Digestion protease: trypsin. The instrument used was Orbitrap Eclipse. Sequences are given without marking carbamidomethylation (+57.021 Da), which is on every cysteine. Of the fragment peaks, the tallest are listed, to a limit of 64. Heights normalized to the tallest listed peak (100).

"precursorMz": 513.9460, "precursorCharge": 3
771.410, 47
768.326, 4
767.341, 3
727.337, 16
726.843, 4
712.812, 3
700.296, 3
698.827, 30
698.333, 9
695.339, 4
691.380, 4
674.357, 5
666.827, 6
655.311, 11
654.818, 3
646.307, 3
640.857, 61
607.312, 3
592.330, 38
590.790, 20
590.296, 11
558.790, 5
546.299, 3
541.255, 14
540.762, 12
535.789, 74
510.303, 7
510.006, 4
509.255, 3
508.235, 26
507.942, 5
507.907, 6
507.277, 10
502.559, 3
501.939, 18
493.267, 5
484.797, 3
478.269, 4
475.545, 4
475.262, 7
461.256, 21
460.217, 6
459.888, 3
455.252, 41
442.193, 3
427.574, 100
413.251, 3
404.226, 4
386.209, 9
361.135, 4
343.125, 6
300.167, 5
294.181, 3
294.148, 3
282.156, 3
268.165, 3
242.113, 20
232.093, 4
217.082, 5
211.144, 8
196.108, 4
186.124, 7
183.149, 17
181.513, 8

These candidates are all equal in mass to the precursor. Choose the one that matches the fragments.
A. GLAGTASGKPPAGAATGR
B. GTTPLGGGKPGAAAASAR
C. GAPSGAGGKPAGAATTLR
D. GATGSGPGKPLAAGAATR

B fits best. Matched fragment ions of the b and y series: 2 for A, 11 for B, 0 for C and 2 for D.

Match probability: 99%
Labelled peaks:
- b3-H2O+, 242.113
- int PLG, 268.165
- y7-H2O++, 300.167
- y9++, 386.209
- y4+, 404.226
- y15+++, 427.574
- y16+++, 461.256
- y5+, 475.262
- y12++, 507.277
- p-H2O+++, 507.942
- int PLGGGK, 510.303
- y13++, 535.789
- y6+, 546.299
- y14++, 592.330
- y15++, 640.857
- y8+, 674.357
- y16++, 691.380
- y9+, 771.410
Probable co-eluting peptide: SGSEVGQKCEALM[+15.9949]K, charge 3, m/z 513.91; its peaks: b3+ 232.093, y2+ 294.148, b4+ 361.135, y4+ 478.269, y5+ 607.312, y6+ 767.341